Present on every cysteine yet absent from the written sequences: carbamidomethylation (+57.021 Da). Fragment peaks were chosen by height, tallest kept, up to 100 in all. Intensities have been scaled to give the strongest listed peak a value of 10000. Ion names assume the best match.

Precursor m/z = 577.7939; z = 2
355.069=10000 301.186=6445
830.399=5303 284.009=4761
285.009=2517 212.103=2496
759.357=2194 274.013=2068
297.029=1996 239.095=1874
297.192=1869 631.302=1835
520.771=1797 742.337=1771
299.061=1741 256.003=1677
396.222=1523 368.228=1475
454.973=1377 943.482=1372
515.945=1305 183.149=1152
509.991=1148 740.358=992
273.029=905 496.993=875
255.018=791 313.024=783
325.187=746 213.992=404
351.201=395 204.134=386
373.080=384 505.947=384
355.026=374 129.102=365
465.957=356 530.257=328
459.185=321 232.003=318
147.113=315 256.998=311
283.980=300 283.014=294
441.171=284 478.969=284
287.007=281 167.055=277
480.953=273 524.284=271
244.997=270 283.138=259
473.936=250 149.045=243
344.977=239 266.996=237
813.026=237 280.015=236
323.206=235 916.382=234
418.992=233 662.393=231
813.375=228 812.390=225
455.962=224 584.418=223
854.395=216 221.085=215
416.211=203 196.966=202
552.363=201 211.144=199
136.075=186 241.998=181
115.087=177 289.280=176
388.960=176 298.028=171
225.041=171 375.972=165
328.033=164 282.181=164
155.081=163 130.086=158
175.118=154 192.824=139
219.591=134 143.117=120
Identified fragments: y1-H2O+ = 129.102; y1-NH3+ = 130.086; y1+ = 147.113; y2+ = 204.134; b3+ = 212.103; internal PLA = 282.181; a4+ = 297.192; y3+ = 301.186; b4+ = 325.187; a5+ = 368.228; b5+ = 396.222; y4+ = 416.211; internal QTND = 459.185; y10++ = 520.771; b6+ = 524.284; y5+ = 530.257; y6+ = 631.302; y7-NH3+ = 742.337; y7+ = 759.357; y8-H2O+ = 812.390; y8-NH3+ = 813.375; y8+ = 830.399; b9+ = 854.395; y9+ = 943.482
Best candidate: GGPLAQTNDPGK (99%)
PTMs: none | Error: +0.4 ppm | Bond coverage: 10 of 11 | Taxon: Homo sapiens | Observed mass: 1153.573 Da | Residues whose order the peaks leave open: none

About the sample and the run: Sample: Homo sapiens. The fragments were produced by HCD.